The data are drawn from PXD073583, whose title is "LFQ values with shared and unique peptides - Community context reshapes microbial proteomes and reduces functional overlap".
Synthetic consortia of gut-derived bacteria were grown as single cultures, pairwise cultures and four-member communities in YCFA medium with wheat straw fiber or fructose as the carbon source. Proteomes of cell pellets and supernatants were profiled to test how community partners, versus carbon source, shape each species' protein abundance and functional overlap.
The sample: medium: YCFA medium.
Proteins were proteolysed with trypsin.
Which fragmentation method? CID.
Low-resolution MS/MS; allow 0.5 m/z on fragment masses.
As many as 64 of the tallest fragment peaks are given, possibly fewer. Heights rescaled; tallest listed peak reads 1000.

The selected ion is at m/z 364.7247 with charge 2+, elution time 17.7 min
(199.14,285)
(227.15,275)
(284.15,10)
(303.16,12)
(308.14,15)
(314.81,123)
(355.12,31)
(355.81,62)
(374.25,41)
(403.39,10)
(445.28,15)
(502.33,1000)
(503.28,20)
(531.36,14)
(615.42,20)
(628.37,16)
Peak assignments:
  303.16 y2+ +QR
  374.25 y3+ +A
  502.33 y5+ +GA
  615.42 y6+ +I
  227.15 b2+ +LI
  355.12 b4+ +GA
  199.14 a2+
  355.81 precursor-H2O++
  503.28 y5+ 13C
Call: LIGAAQR (secure)
Modified residues: none
Molecular formula: C31H57N11O9
Calculated monoisotopic mass: 727.4341 Da
Precursor error: +1.1 ppm
Intensity explained: 90%
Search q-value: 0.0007
Order taken from the database: G3-A4, Q6-R7